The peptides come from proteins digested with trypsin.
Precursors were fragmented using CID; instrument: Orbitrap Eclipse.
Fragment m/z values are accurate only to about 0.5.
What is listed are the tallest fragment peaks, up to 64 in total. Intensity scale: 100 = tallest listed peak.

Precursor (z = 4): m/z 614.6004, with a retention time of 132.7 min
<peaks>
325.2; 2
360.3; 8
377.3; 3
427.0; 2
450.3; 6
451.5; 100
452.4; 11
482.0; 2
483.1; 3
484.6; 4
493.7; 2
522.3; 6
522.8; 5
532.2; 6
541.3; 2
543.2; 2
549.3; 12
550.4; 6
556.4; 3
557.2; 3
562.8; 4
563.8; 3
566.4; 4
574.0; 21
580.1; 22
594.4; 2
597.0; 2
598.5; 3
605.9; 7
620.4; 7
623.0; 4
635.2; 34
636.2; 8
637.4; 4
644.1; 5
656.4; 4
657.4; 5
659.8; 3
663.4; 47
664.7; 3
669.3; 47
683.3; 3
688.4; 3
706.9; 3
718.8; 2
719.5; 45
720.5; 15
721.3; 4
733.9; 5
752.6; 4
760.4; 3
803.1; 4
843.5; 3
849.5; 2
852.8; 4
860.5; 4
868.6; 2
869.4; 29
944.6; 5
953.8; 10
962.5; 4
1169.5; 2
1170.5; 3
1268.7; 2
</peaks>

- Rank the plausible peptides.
  (tmtpro)-LMAVPNLSMLETVDSVK(tmtpro)
Assignment confidence: 0.99
Close rivals: nothing close

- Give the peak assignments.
  360.3 (b4++) | 451.5 (y1+) | 452.4 (y1+ 13C) | 541.3 (y7++) | 549.3 (b2+) | 663.4 (y9++) | 706.9 (y10++) | 719.5 (b4+) | 720.5 (b4+ 13C) | 869.4 (y13++) | 953.8 (b15++ or y15++)

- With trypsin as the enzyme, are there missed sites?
  No, none.

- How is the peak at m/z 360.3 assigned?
  m/z 360.3 is b4++: the first 4 residues (LMAV), charge 2+.

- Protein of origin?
  Pyridoxal phosphate homeostasis protein (Plpbp, Q9Z2Y8), residues 105 to 121.